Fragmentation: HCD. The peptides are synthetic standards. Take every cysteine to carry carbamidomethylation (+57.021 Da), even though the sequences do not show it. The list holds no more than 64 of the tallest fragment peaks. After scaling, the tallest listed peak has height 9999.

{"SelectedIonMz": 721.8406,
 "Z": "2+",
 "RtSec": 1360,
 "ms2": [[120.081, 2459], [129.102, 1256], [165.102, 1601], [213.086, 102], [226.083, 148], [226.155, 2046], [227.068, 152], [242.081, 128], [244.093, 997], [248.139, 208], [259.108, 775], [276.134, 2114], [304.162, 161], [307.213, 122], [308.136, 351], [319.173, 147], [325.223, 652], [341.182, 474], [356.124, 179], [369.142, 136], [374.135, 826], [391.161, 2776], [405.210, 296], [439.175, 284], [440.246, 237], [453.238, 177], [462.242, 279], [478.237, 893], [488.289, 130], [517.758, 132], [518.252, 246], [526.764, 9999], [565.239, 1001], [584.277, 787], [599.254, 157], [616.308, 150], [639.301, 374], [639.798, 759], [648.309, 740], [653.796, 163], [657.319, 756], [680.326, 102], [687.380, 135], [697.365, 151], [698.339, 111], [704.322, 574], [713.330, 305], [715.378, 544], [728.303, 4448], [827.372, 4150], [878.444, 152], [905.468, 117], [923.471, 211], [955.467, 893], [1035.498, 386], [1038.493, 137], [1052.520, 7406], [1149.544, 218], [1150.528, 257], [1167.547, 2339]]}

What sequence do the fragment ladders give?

For the precursor at m/z 721.8406 in charge state 2+, the neutral mass is 1441.667 Da.

y series (read from the C-terminus; start 19.018, water plus a proton):
y2 304.162: +285.144 = possibly E + R, or V + W (order not shown)
y3 405.210: +101.048 = T
y4 565.239: +160.029 = C(+57.02)
y5 728.303: +163.064 = Y
y6 827.372: +99.069 = V
y7 955.467: +128.095 = K
y8 1052.520: +97.053 = P
y9 1167.547: +115.027 = D
The gap from the last y ion to the whole peptide (MH+) is 275.13, which corresponds to possibly F + Q, or K + M(+15.99) (order not shown)

b ladder, read from the N-terminal end, beginning with a proton (1.007):
b2 276.134: +275.127 = possibly F + Q, or K + M(+15.99) (order not shown)
b3 391.161: +115.027 = D
b5 616.308: +225.147 = possibly K + P (order not shown)
b6 715.378: +99.070 = V
b7 878.444: +163.066 = Y

These steps get as far as [gap 275.127]DPKVYCT[gap 285.144], leaving the gaps open.

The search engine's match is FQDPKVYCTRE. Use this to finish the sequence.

275.127 = FQ (calculated 275.127)
285.144 = RE (calculated 285.144)
Total: 1441.666 Da calculated, 1441.667 Da from the precursor.

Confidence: 0.99
Identified fragments: 304.162 -> y2, 405.210 -> y3, 565.239 -> y4, 728.303 -> y5, 827.372 -> y6, 955.467 -> y7, 478.237 -> y7^2+, 1052.520 -> y8, 526.764 -> y8^2+, 1167.547 -> y9, 584.277 -> y9^2+, 276.134 -> b2, 391.161 -> b3, 616.308 -> b5, 715.378 -> b6, 878.444 -> b7, 648.309 -> b10^2+, 1035.498 -> y8-17, 517.758 -> y8-18^2+, 518.252 -> y8-17^2+, 1149.544 -> y9-18, 1150.528 -> y9-17, 259.108 -> b2-17, 374.135 -> b3-17, 697.365 -> b6-18, 639.798 -> b10-17^2+, 248.139 -> a2, 687.380 -> a6, 713.330 -> precursor-17^2+, 213.086 -> int DP, 226.155 -> int PK, 244.093 -> int QD, 325.223 -> int PKV, 341.182 -> int DPK, 488.289 -> int PKVY, 120.081 -> Imm-F